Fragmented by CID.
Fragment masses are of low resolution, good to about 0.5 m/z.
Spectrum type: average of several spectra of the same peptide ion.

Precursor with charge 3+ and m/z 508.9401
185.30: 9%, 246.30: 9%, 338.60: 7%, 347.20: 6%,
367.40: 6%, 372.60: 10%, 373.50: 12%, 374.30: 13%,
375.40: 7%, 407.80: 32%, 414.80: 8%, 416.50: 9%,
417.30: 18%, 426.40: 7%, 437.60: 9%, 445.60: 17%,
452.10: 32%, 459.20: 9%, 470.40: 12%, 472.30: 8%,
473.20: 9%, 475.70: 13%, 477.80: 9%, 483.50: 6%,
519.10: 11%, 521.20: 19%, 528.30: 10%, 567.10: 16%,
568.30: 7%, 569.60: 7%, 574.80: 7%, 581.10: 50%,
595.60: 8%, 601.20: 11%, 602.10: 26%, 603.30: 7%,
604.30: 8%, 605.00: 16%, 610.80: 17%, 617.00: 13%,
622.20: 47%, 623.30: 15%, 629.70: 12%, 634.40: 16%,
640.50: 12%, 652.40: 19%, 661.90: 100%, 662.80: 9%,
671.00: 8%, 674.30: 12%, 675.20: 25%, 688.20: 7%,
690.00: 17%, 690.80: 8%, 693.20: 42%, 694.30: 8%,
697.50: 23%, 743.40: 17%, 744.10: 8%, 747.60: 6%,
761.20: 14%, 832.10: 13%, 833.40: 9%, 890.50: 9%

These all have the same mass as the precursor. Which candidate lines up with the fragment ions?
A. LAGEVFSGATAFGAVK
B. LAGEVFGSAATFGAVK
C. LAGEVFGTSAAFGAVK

B, sequence LAGEVFGSAATFGAVK. Per candidate, the matched b and y ions number 12 for A, 15 for B and 11 for C.

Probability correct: 99%
Fragment annotation:
347.20 → y7²⁺
407.80 → b9-H2O²⁺
416.50 → b9²⁺
426.40 → y9²⁺
452.10 → b10²⁺
521.20 → y5
528.30 → y11²⁺
617.00 → b6
622.20 → y6
623.30 → y6 M+1
640.50 → b14²⁺
661.90 → y14-H2O²⁺
671.00 → y14²⁺
674.30 → b7
675.20 → y7-H2O
690.00 → b15²⁺
693.20 → y7
694.30 → y7 M+1
761.20 → b8
832.10 → b9